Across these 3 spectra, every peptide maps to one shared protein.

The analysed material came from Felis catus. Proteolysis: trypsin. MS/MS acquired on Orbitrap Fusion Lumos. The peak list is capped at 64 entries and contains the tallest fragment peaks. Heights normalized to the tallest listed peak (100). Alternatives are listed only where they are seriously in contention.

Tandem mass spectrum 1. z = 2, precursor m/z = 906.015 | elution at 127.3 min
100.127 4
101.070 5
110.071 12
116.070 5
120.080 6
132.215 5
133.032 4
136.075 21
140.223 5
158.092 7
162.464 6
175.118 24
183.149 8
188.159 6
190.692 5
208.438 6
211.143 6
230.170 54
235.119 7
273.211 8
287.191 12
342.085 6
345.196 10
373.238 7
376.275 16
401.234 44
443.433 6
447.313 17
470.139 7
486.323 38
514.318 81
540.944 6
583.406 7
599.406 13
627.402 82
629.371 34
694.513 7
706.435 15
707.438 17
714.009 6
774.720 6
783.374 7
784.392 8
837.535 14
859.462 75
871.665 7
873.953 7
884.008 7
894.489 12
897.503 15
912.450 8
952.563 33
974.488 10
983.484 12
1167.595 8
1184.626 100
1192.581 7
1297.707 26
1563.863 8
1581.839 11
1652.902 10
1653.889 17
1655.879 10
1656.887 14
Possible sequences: {"[TMT6plex]-GNILPIN[Deamidated]TEGNIGIR": "near certain, 99%"}
Peak identities: 158.092 (y1-NH3); 175.118 (y1); 183.149 (int. LP-CO); 211.143 (int. LP); 230.170 (cleaved tag); 287.191 (b1); 373.238 (a2); 401.234 (b2); 486.323 (a3); 514.318 (b3); 599.406 (a4); 627.402 (b4); 629.371 (y6); 837.535 (b6); 859.462 (y8); 897.503 (precursor-NH3++); 952.563 (b7); 974.488 (y9); 1167.595 (y11-NH3); 1184.626 (y11); 1297.707 (y12)

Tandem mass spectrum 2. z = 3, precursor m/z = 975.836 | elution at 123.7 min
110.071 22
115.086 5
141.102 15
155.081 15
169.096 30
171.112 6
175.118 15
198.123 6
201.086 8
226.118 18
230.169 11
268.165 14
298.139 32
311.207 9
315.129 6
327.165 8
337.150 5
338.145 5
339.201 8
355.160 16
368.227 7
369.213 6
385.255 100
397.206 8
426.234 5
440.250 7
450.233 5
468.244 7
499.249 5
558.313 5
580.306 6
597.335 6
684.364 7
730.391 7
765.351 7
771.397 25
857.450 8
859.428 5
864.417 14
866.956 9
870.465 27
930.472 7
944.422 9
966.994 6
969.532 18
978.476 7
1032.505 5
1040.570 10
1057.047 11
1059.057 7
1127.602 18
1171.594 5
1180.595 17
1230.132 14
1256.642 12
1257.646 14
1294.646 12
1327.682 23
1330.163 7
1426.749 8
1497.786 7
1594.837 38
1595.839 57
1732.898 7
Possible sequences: {"IGPAEVENALAEHPAVAESAVVSSPDPIR": "near certain, 99%"}
Peak identities: 110.071 (imm(H)); 141.102 (int. PA-CO); 155.081 (int. GP); 169.096 (int. PA); 171.112 (b2); 175.118 (y1); 201.086 (int. AE); 226.118 (int. GPA); 268.165 (b3); 298.139 (int. PAE); 311.207 (a4); 315.129 (int. ENA); 338.145 (int. AEH); 339.201 (b4); 355.160 (int. GPAE); 368.227 (y3-NH3); 385.255 (y3); 397.206 (int. PAEV); 440.250 (a5); 450.233 (b5-H2O); 468.244 (b5); 580.306 (y5-NH3); 597.335 (y5); 684.364 (y6); 771.397 (y7); 857.450 (y17-H2O++); 870.465 (y8); 969.532 (y9); 1040.570 (y10); 1127.602 (y11); 1256.642 (y12); 1257.646 (y12 isotope); 1327.682 (y13); 1426.749 (y14); 1497.786 (y15); 1594.837 (y16); 1595.839 (y16 isotope)

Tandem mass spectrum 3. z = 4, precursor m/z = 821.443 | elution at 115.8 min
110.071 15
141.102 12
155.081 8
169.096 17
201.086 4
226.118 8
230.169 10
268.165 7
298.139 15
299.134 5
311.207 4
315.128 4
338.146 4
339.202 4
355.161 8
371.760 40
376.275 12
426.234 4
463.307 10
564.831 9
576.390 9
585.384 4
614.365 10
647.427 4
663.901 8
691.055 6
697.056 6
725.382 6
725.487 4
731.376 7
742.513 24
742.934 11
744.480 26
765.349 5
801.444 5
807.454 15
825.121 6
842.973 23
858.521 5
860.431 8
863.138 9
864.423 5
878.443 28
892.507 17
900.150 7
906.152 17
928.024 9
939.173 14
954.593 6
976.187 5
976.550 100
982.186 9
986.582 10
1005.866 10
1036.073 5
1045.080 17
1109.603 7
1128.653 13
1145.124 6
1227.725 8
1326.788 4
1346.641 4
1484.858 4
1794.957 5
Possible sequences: {"IGPAEVENALAEHPAVAESAVVSSPDPIRK[TMT6plex]": "near certain, 99%"}
Peak identities: 110.071 (imm(H)); 141.102 (int. PA-CO); 155.081 (int. GP); 169.096 (int. PA); 201.086 (int. AE); 226.118 (int. GPA); 230.169 (cleaved tag); 268.165 (b3); 298.139 (int. PAE); 311.207 (a4); 315.128 (int. ENA); 338.146 (int. AEH); 339.202 (b4); 355.161 (int. GPAE); 371.760 (y4++); 376.275 (y1); 564.831 (y8++); 614.365 (y9++); 663.901 (y10++); 697.056 (y18+++); 725.487 (y4-NH3); 742.513 (y4); 742.934 (y12++); 801.444 (y21+++); 807.454 (y13++); 825.121 (y22+++); 842.973 (y14++); 863.138 (y23+++); 892.507 (y15++); 906.152 (y24+++); 928.024 (y16++); 939.173 (y25+++); 954.593 (y6); 976.550 (y17++); 982.186 (y26+++); 1005.866 (y27+++); 1036.073 (y18-H2O++); 1045.080 (y18++); 1109.603 (y19++); 1128.653 (y8); 1145.124 (y20++); 1227.725 (y9); 1326.788 (y10); 1484.858 (y12)

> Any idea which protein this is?
medium-chain acyl-CoA ligase (ACSM1, A0ABI7Z394).

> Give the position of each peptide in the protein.
GNILPINTEGNIGIR (405-419), IGPAEVENALAEHPAVAESAVVSSPDPIR (479-507), IGPAEVENALAEHPAVAESAVVSSPDPIRK (479-508).

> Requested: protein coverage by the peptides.
That is 45 of 577 residues, so 8%.